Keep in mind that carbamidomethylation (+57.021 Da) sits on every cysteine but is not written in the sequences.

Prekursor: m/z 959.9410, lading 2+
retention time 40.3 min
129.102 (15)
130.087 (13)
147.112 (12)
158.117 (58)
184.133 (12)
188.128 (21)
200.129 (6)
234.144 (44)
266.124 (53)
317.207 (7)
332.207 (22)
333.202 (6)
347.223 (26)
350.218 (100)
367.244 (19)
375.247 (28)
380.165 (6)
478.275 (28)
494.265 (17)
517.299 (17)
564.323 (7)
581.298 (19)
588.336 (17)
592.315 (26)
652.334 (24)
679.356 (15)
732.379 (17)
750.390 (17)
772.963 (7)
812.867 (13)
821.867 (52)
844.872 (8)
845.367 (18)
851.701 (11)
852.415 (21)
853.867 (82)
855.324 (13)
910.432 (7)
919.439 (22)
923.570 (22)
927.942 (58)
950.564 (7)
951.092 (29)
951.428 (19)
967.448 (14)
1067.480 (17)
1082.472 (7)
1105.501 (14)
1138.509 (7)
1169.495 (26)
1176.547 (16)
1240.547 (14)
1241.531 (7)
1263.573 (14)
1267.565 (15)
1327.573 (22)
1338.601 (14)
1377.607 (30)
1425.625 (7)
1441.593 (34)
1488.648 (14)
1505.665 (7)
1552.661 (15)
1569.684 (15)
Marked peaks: 147.112 is y1; 234.144 is y2; 347.223 is y3; 494.265 is y4; 581.298 is y5; 652.334 is y6; 852.415 is y8; 967.448 is y9; 1082.472 is y10; 1169.495 is y11; 1240.547 is y12; 1327.573 is y13; 1441.593 is y14; 1569.684 is y15; 853.867 is y16^2+; 350.218 is b3; 478.275 is b4; 592.315 is b5; 679.356 is b6; 750.390 is b7; 1067.480 is b10; 1138.509 is b11; 1267.565 is b12; 1338.601 is b13; 1425.625 is b14; 129.102 is y1-H2O; 130.087 is y1-NH3; 517.299 is y5-CH4SO; 588.336 is y6-CH4SO; 1105.501 is y11-CH4SO; 1263.573 is y13-CH4SO; 1377.607 is y14-CH4SO; 1505.665 is y15-CH4SO; 1552.661 is y15-NH3; 821.867 is y16-CH4SO^2+; 844.872 is y16-H2O^2+; 845.367 is y16-NH3^2+; 332.207 is b3-H2O; 732.379 is b7-H2O; 564.323 is a5; 927.942 is precursor-CH4SO^2+; 951.428 is precursor-NH3^2+; 266.124 is internal HQ; 380.165 is internal HQN
Leading candidate: LVHQNSASDDAEASM(+15.99)ISK (firm, 99%)
Theoretical neutral mass: 1917.8738 Da
Error: -3.3 ppm
Explained intensity: 76%
Cleavages seen: 16 of 17
Order taken from the database: L1-V2

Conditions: Species sampled: Homo sapiens. Experimental condition: run type: fraction series; strain: HEK293; material: cells; dose: 250 µg peptide; fraction: 03. The sample was digested using trypsin. Frag. method: HCD.